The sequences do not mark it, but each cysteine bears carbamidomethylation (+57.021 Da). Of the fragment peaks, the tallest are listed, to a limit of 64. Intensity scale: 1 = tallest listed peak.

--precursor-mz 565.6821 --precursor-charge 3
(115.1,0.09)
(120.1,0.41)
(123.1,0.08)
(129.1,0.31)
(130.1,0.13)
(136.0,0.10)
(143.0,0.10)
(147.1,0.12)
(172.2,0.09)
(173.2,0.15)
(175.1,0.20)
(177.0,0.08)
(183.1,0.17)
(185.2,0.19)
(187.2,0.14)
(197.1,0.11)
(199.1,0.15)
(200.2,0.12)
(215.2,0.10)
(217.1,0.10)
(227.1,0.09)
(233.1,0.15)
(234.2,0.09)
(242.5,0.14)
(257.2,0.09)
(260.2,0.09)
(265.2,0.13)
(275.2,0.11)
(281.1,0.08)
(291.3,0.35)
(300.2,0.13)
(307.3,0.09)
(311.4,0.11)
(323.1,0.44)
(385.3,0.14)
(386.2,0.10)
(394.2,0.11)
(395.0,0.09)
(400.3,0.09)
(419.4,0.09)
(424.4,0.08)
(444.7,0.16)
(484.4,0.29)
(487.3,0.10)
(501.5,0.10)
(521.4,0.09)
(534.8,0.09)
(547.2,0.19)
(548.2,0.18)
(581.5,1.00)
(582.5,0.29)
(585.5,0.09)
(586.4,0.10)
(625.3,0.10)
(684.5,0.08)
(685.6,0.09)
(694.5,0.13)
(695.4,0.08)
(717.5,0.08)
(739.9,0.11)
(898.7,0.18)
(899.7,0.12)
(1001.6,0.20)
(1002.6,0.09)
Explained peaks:
120.1 F immonium
129.1 b2^2
175.1 y1
257.2 b2
291.3 y5^2
484.4 y4
501.5 b9^2
581.5 y5
582.5 y5 M+1
684.5 b6
694.5 y6
898.7 y8
899.7 y8 M+1
1001.6 b9
1002.6 b9 M+1
Peptide: KKVAQEIGFLPPLVR
Confidence: 99%
Alternative assignments: none found
Modifications: none
Molecular formula: C80H135N21O19
Intensity explained: 40%
Bonds covered: 7 of 14
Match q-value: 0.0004
Protein match: Flagellar biosynthesis protein FlhA (flhA, P57335)
Residues whose order the peaks leave open: V3-E6, G8-F9, P12-V14

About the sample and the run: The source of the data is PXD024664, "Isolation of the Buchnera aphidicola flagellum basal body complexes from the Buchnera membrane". Sample from Buchnera aphidicola str. APS (Acyrthosiphon pisum). Sample details: strain: APS (symbiont of Acyrthosiphon pisum); material: Buchnera cells isolated from pea aphids; host: Acyrthosiphon pisum line LSR1, 4th instar. Digest: trypsin. Source instrument: Orbitrap Fusion. Fragment tolerance: 0.5 m/z.